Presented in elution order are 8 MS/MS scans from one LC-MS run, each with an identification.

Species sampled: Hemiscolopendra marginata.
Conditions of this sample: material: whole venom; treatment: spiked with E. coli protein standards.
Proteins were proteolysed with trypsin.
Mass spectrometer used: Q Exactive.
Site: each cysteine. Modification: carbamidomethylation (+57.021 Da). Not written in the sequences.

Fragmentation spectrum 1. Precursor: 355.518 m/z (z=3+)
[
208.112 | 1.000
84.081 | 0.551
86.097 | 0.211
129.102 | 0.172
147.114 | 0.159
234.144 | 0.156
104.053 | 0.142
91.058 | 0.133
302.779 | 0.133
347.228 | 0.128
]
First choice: KAGENSMLSK
Probability: 90%
Order not fixed by the main ion series: K1-M7
Peaks accounted for: 147.11 = y_1 | 234.14 = y_2 | 347.23 = y_3 | 129.10 = y_1-H2O | 84.08 = Imm-K-NH3 | 86.10 = Imm-L/I | 104.05 = Imm-M

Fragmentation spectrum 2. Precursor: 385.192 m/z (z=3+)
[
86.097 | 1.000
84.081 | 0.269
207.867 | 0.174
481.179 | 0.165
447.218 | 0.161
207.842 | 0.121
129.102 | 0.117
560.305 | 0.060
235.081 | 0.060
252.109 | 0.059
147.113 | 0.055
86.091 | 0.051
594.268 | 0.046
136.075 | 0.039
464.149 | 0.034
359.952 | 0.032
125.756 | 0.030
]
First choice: NHGGDILDNAK
Probability: 99%
Order not fixed by the main ion series: N1-H2, G3-D5, D8-A10
Peaks accounted for: 147.11 = y_1 | 447.22 = y_4 | 560.31 = y_5 | 252.11 = b_2 | 481.18 = b_5 | 594.27 = b_6 | 129.10 = y_1-H2O | 235.08 = b_2-NH3 | 464.15 = b_5-NH3 | 84.08 = Imm-K-NH3 | 86.10 = Imm-L/I

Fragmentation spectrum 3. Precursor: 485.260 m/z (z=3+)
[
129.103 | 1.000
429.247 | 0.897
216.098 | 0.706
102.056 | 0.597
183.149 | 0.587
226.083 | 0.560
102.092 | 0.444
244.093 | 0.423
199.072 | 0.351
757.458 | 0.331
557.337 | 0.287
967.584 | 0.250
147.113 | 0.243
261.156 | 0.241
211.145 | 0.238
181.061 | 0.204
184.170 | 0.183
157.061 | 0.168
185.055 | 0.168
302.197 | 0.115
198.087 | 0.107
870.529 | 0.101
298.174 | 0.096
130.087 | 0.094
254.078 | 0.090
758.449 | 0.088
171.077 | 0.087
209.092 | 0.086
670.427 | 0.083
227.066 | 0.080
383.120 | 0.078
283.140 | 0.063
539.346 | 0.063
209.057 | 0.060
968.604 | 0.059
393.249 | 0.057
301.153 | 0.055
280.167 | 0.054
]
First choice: NENEPLSIKPANK
Probability: 99%
Order not fixed by the main ion series: N1-E2, N3-E4, P10-A11
Peaks accounted for: 147.11 = y_1 | 261.16 = y_2 | 429.25 = y_4 | 557.34 = y_5 | 670.43 = y_6 | 757.46 = y_7 | 870.53 = y_8 | 967.58 = y_9 | 244.09 = b_2 | 129.10 = y_1-H2O | 130.09 = y_1-NH3 | 226.08 = b_2-H2O | 227.07 = b_2-NH3 | 216.10 = a_2 | 183.15 = PL-CO internal | 211.15 = PL internal | 280.17 = PLS-H2O internal | 283.14 = PAN internal | 298.17 = PLS internal | 102.06 = Imm-E

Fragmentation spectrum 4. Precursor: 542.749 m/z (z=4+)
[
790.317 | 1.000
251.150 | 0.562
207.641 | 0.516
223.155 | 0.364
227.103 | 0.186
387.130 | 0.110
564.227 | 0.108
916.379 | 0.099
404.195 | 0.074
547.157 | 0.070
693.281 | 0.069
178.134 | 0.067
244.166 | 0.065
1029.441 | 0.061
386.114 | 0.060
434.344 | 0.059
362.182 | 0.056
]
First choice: HLENNRCNQVLPECCPK
Probability: 90%
Order not fixed by the main ion series: H1-L2, E3-L11, P12-E13, P16-K17
Peaks accounted for: 244.17 = y_2 | 404.20 = y_3 | 564.23 = y_4 | 790.32 = y_6 | 251.15 = b_2 | 362.18 = b_3-H2O | 223.16 = a_2 | 227.10 = PE internal

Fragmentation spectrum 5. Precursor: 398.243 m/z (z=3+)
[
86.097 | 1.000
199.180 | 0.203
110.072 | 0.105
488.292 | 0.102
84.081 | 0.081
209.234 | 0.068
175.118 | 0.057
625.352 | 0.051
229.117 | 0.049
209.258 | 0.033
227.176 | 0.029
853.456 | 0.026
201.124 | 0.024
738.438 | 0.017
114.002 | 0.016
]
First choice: LILDLHNKAR
Probability: 99%
Order not fixed by the main ion series: N7-A9
Peaks accounted for: 175.12 = y_1 | 488.29 = y_4 | 625.35 = y_5 | 738.44 = y_6 | 853.46 = y_7 | 227.18 = b_2 | 199.18 = a_2 | 201.12 = LD-CO internal | 229.12 = LD internal | 84.08 = Imm-K-NH3 | 86.10 = Imm-L/I | 110.07 = Imm-H

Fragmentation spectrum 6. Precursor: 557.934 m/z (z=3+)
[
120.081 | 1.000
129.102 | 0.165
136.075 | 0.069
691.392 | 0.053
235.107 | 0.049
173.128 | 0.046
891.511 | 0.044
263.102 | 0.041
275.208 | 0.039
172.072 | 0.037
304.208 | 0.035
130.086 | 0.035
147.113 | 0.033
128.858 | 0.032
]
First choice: FDNGESMTVDSTIKK
Probability: 90%
Order not fixed by the main ion series: F1-D2, N3-M7, T8-V9, D10-I13
Peaks accounted for: 147.11 = y_1 | 275.21 = y_2 | 691.39 = y_6 | 891.51 = y_8 | 263.10 = b_2 | 129.10 = y_1-H2O | 130.09 = y_1-NH3 | 235.11 = a_2 | 172.07 = NG internal | 120.08 = Imm-F

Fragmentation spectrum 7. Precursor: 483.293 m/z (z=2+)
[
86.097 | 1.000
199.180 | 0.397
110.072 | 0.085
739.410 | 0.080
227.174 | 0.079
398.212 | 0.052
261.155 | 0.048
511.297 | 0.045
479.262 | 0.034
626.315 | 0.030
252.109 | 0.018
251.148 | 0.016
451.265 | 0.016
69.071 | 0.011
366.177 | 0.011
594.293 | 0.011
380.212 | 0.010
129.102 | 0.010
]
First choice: LILDLHNK
Probability: 99%
Order not fixed by the main ion series: N7-K8
Peaks accounted for: 261.16 = y_2 | 398.21 = y_3 | 511.30 = y_4 | 626.32 = y_5 | 739.41 = y_6 | 227.17 = b_2 | 129.10 = y_1-H2O | 199.18 = a_2 | 251.15 = LH internal | 252.11 = HN internal | 366.18 = DLH internal | 479.26 = LDLH internal | 86.10 = Imm-L/I | 110.07 = Imm-H

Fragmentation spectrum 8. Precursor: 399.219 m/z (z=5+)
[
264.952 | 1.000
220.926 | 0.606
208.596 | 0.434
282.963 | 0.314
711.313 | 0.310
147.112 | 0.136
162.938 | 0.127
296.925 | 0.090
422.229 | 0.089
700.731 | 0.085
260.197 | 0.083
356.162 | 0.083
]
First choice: RQHSSDVIVNKFTGYLK
Probability: 90%
Order not fixed by the main ion series: R1-H3, S4-D6, V7-Y15
Peaks accounted for: 147.11 = y_1 | 260.20 = y_2 | 422.23 = b_3 | 711.31 = b_6 | 356.16 = b_6^2